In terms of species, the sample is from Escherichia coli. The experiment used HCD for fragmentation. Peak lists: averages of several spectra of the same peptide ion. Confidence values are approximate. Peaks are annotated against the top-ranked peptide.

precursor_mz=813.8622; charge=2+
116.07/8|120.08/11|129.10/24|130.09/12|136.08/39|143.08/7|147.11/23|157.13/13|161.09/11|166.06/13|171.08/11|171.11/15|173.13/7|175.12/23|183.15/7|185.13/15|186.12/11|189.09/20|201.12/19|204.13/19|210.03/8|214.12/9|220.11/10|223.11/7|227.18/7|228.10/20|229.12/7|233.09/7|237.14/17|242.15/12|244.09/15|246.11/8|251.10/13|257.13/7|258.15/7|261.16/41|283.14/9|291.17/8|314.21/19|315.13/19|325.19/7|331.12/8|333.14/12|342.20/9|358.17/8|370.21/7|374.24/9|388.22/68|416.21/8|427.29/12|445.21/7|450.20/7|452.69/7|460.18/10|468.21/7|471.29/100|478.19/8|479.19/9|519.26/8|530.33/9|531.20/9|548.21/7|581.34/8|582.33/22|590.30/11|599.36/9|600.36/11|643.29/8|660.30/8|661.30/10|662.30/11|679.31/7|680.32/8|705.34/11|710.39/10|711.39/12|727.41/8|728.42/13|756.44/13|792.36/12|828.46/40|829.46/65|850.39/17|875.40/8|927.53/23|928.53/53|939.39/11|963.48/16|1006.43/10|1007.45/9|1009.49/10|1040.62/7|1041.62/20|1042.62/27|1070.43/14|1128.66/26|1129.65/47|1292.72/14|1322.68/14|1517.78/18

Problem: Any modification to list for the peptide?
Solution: Modified: yes (oxidation on M8).

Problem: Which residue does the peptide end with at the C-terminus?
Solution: K, lysine.

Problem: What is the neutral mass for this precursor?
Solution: It is 1625.710 Da, since (m/z − 1.00728) × 2 gives that value.

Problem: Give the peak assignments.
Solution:
388.22 → y4
129.10 → y1-H2O
147.11 → y1
204.13 → y2
185.13 → b2
1070.43 → y10
157.13 → a2
792.36 → y8
130.09 → y1-NH3
242.15 → b3
186.12 → y2-H2O
939.39 → y9
590.30 → y6
1006.43 → y10-CH4SO
1007.45 → y10-CH4SO isotope
875.40 → y9-CH4SO
519.26 → y5
291.17 → y3
370.21 → y4-H2O

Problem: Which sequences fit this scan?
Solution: IAGSDIMM(+15.99)SDAMPSGK - 0.85; alternatively IAGSDIM(+15.99)MSDAMPSGK - 0.10

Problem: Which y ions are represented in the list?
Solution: y1, y2, y3, y4, y5, y6, y8, y9 and y10.